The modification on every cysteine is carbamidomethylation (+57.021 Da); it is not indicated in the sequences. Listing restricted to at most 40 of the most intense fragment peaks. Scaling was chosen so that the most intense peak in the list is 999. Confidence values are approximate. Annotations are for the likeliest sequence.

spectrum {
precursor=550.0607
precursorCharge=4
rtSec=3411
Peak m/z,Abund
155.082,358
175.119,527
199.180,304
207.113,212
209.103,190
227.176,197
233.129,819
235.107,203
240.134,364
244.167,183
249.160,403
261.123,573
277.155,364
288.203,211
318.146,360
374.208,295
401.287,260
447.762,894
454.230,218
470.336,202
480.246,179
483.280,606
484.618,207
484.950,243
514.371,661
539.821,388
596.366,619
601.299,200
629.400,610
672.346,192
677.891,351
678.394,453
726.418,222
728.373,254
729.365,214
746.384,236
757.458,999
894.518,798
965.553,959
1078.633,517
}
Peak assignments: y(1) at 175.12 | y(2) at 288.20 | y(3) at 401.29 | y(4) at 514.37 | y(5) at 629.40 | y(6) at 757.46 | y(7) at 894.52 | y(7)(2+) at 447.76 | y(8) at 965.55 | y(8)(2+) at 483.28 | y(9) at 1078.63 | y(9)(2+) at 539.82 | y(10)(2+) at 596.37 | y(11)(2+) at 677.89 | y(12)(2+) at 726.42 | y(12)(3+) at 484.62 | b(7) at 746.38 | b(2)-NH3 at 240.13 | b(4)-NH3 at 454.23 | b(5)-NH3 at 601.30 | b(7)-H2O at 728.37 | b(7)-NH3 at 729.37 | int GP at 155.08 | int LL-CO at 199.18 | int AH at 209.10 | int LL at 227.18 | int PY-CO at 233.13 | int YL-CO at 249.16 | int PY at 261.12 | int YL at 277.16 | int GPY at 318.15 | int PYL at 374.21 | y(12)(3+) isotope at 484.95 | y(11)(2+) isotope at 678.39
Leading candidate: QKVDFAGPYLLAHQDLLIR
Reliability: 99%
Close rivals: none in contention
PTMs: none
Calculated mass: 2196.2055 Da
Precursor error: +3.7 ppm
Bond coverage: 12 of 18
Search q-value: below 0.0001

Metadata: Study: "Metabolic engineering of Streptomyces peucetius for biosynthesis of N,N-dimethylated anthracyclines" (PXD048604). Sample source (organism): Streptomyces peucetius subsp. caesius. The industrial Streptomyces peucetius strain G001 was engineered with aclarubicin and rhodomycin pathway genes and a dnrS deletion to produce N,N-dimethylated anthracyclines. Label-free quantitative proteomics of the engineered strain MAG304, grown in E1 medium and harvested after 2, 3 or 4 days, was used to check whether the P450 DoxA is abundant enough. The peptides result from digestion with trypsin. Tandem mass spectra were obtained on Q Exactive HF by means of HCD fragmentation.